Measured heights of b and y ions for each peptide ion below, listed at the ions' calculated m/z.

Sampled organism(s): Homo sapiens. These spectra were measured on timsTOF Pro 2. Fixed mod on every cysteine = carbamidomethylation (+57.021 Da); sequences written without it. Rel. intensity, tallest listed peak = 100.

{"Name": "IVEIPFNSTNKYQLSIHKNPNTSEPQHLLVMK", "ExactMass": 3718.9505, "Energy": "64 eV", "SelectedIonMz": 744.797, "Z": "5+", "mzs": [1607.8210, 1493.7781, 1282.6824, 1181.6348, 1094.6027, 1037.0491, 965.5601, 868.5073, 747.3927, 740.4487, 603.3898, 552.3392, 490.3058, 483.2837, 377.2217, 342.2024, 278.1533, 213.1598], "intensities": [32, 13, 31, 31, 11, 46, 40, 5, 65, 22, 11, 34, 23, 35, 24, 100, 17, 49], "annotation": ["y14", "y13", "y11", "y10", "y9", "y18++", "y8", "y7", "y13++", "y6", "y5", "b5", "y4", "y8++", "y3", "b3", "y2", "b2"]}

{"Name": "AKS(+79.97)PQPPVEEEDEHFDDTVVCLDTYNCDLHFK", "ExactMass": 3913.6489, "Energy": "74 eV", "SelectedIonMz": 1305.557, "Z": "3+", "mzs": [1999.8888, 1884.8619, 1811.2448, 1800.7477, 1783.8142, 1684.7458, 1662.2108, 1613.6844, 1585.6774, 1516.6204, 1515.6239, 1425.6467, 1312.5626, 1245.5120, 1200.0251, 1197.5358, 1165.4967, 1143.5082, 1115.9624, 1096.4880, 1015.9044, 1014.4656, 1000.4481, 958.3909, 933.4247, 892.4108, 885.4230, 842.8765, 827.3433, 819.3818, 793.3423, 786.3546, 713.3270, 689.3018, 659.3511, 592.2491, 544.3242, 464.1905, 431.2401, 367.1377, 294.1812, 200.1394], "intensities": [22, 8, 25, 19, 21, 28, 6, 6, 28, 8, 45, 15, 47, 41, 37, 33, 33, 28, 32, 40, 54, 15, 44, 40, 55, 19, 22, 49, 44, 39, 41, 26, 20, 33, 82, 100, 87, 37, 73, 67, 72, 94], "annotation": ["y16", "y15", "b30++", "b15", "y14", "y13", "y27++", "y26++", "y12", "b13", "y24++", "y11", "y10", "b21++", "y19++", "y9", "b20++", "b10", "b19++", "y8", "b17++", "b9", "y16++", "b16++", "y7", "y14++", "b8", "y13++", "b14++", "y6", "y12++", "b7", "y11++", "b6", "y5", "b5", "y4", "b4", "y3", "b3", "y2", "b2"]}

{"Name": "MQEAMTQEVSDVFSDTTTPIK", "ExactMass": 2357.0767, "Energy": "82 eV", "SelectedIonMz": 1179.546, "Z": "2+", "mzs": [1900.7939, 1898.9052, 1767.8647, 1698.6986, 1666.8170, 1583.6716, 1538.7584, 1496.6396, 1409.7158, 1349.5712, 1310.6475, 1250.5028, 1223.6154, 1135.4758, 1108.5885, 1048.4438, 1009.5201, 949.3754, 862.4517, 820.3328, 775.4196, 692.2742, 660.3926, 591.2265, 559.3450, 460.1860, 458.2973, 389.1489, 357.2496, 260.1969, 260.1064], "intensities": [11, 9, 9, 9, 33, 4, 17, 9, 19, 17, 18, 10, 10, 14, 30, 8, 25, 21, 32, 19, 19, 25, 53, 44, 37, 73, 51, 49, 100, 31, 29], "annotation": ["b17", "y17", "y16", "b15", "y15", "b14", "y14", "b13", "y13", "b12", "y12", "b11", "y11", "b10", "y10", "b9", "y9", "b8", "y8", "b7", "y7", "b6", "y6", "b5", "y5", "b4", "y4", "b3", "y3", "y2", "b2"]}

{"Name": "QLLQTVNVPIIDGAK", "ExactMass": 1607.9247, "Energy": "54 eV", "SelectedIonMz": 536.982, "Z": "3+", "mzs": [797.4516, 713.4192, 584.3402, 503.2824, 483.2926, 355.2340, 275.1714, 218.1499], "intensities": [75, 66, 32, 62, 31, 64, 100, 26], "annotation": ["b7", "y7", "b5", "y5", "b4", "b3", "y3", "y2"]}

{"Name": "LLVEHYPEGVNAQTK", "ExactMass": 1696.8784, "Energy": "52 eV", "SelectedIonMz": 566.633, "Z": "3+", "mzs": [1106.5476, 1038.5255, 943.4843, 846.4316, 755.4086, 660.3675, 561.2991, 491.2556, 455.2864, 447.2562, 376.2191, 359.1981, 248.1605, 227.1754], "intensities": [26, 27, 54, 63, 51, 52, 91, 23, 55, 76, 100, 67, 86, 43], "annotation": ["y10", "b9", "y9", "y8", "b6", "y6", "y5", "b8++", "b4", "y4", "y3", "y7++", "y2", "b2"]}

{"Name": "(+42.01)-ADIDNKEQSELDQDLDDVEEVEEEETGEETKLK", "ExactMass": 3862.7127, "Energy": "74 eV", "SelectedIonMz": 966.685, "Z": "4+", "mzs": [1778.8179, 1761.7843, 1649.7753, 1643.7031, 1520.7327, 1518.6805, 1454.6512, 1421.6642, 1400.6176, 1292.6216, 1290.0719, 1285.5907, 1232.5585, 1172.5066, 1172.5010, 1168.5292, 1163.5790, 1054.4736, 1043.4640, 1043.4584, 1034.5364, 956.4319, 939.4468, 905.4938, 889.9125, 828.3734, 825.3912, 804.4462, 760.8699, 747.4247, 711.3358, 618.3821, 582.2932, 571.2358, 522.2357, 489.3395, 457.1929, 388.2918, 342.1660, 260.1969, 229.0819], "intensities": [23, 26, 22, 12, 28, 45, 37, 74, 49, 52, 100, 12, 10, 69, 51, 10, 99, 85, 47, 43, 19, 49, 76, 33, 54, 75, 47, 65, 70, 32, 88, 23, 72, 49, 90, 41, 38, 54, 68, 83, 63], "annotation": ["y15", "y30++", "y14", "b14", "y13", "y26++", "y25++", "y12", "b12", "y11", "y22++", "b11", "y21++", "b10", "b20++", "y20++", "y10", "y18++", "b9", "b18++", "y9", "b8", "y16++", "y8", "y15++", "b7", "y14++", "y7", "y13++", "y6", "y12++", "y5", "y10++", "b5", "b9++", "y4", "b4", "y3", "b3", "y2", "b2"]}

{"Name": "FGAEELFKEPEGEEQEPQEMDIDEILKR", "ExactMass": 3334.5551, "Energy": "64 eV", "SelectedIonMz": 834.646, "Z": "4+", "mzs": [1615.7996, 1486.7570, 1463.6689, 1401.6787, 1277.6049, 1261.6456, 1207.5551, 1143.0337, 1132.6030, 1051.5095, 1001.5626, 886.5356, 796.8594, 794.3719, 773.4516, 743.8821, 658.4246, 647.3035, 631.3265, 574.7848, 566.8052, 534.2195, 529.3820, 416.2980, 405.1768, 276.1343, 175.1190], "intensities": [10, 50, 42, 47, 23, 39, 27, 62, 10, 10, 56, 66, 19, 66, 19, 70, 85, 37, 56, 100, 78, 54, 27, 39, 59, 40, 81], "annotation": ["y13", "y12", "b13", "y23++", "b11", "y10", "y20++", "y19++", "y9", "b9", "y8", "y7", "b14++", "b7", "y6", "y12++", "y5", "b6", "y10++", "b10++", "y9++", "b5", "y4", "y3", "b4", "b3", "y1"]}

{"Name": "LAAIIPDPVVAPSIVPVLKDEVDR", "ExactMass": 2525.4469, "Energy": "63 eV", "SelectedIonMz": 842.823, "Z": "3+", "mzs": [1636.9269, 1466.8213, 1169.6525, 1079.6095, 1070.5841, 1060.6401, 1023.0675, 973.5313, 917.0276, 874.4629, 769.4329, 579.3865, 518.2569, 482.3337, 389.2143, 369.2496, 256.1656], "intensities": [35, 29, 92, 42, 56, 65, 55, 59, 88, 27, 100, 85, 35, 18, 63, 83, 92], "annotation": ["y15", "y13", "y10", "y20++", "y9", "b11", "y19++", "y8", "y17++", "y7", "y14++", "b6", "y4", "b5", "y3", "b4", "b3"]}

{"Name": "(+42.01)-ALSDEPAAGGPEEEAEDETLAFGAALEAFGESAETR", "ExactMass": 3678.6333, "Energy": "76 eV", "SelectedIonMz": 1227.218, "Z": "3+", "mzs": [1385.1223, 1280.6117, 1209.5746, 896.4108, 778.3730, 749.3424, 726.3304, 692.3210, 563.2784, 558.2406, 429.1980], "intensities": [30, 75, 37, 35, 78, 65, 95, 43, 82, 93, 100], "annotation": ["y26++", "y12", "y11", "y8", "y15++", "y7", "b7", "y6", "y5", "b5", "b4"]}

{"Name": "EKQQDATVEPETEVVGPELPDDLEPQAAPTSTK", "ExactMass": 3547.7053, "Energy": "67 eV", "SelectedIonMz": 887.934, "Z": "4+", "mzs": [1964.9811, 1740.8286, 1683.8071, 1607.7673, 1584.7388, 1485.6704, 1469.7118, 1255.5801, 1142.6052, 1032.5284, 1029.5211, 1029.4847, 933.4600, 904.9493, 900.4785, 900.4421, 870.9180, 856.4229, 803.4258, 801.3737, 791.9016, 743.3388, 735.3596, 700.3260, 678.8175, 675.3672, 629.2889, 604.3301, 533.2930, 515.2642, 515.2460, 450.7429, 436.2402, 386.2034, 338.1872, 335.1925, 267.1501, 258.1448, 248.1605], "intensities": [7, 36, 6, 30, 16, 33, 26, 12, 7, 39, 24, 38, 51, 43, 76, 66, 30, 32, 32, 40, 55, 47, 59, 18, 100, 38, 41, 52, 36, 44, 12, 56, 41, 26, 35, 32, 59, 79, 39], "annotation": ["y19", "b16", "b15", "b30++", "b14", "b13", "y14", "b11", "y11", "y20++", "y10", "b9", "y18++", "y17++", "y9", "b8", "b16++", "y16++", "y8", "b7", "y15++", "b13++", "y14++", "b6", "b12++", "y7", "b5", "y6", "y5", "y10++", "b9++", "y9++", "y4", "b3", "y7++", "y3", "y5++", "b2", "y2"]}

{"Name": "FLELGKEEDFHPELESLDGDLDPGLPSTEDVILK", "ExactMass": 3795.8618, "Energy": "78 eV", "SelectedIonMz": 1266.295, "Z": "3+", "mzs": [1813.8643, 1571.7377, 1555.2405, 1268.7096, 1265.0870, 1226.6207, 1151.0315, 1061.5150, 1001.5513, 904.4986, 817.4454, 716.4189, 688.4028, 634.8585, 587.3763, 503.2864, 472.3493, 390.2024, 373.2809, 261.1598], "intensities": [19, 34, 21, 38, 35, 49, 24, 25, 56, 38, 59, 39, 28, 68, 33, 54, 50, 100, 47, 53], "annotation": ["b15", "b13", "y28++", "y12", "b22++", "y23++", "b20++", "b9", "y9", "y8", "b7", "y6", "b6", "y12++", "y5", "b4", "y4", "b3", "y3", "b2"]}

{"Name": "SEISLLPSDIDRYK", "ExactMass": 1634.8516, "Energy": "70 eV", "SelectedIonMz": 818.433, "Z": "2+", "mzs": [1306.7002, 1219.6681, 1106.5841, 993.5000, 896.4472, 694.3882, 530.2820, 466.2773, 417.1980, 330.1660, 310.1761, 217.0819], "intensities": [30, 8, 53, 100, 20, 48, 21, 62, 41, 40, 50, 55], "annotation": ["y11", "y10", "y9", "y8", "y7", "y5", "b5", "y3", "b4", "b3", "y2", "b2"]}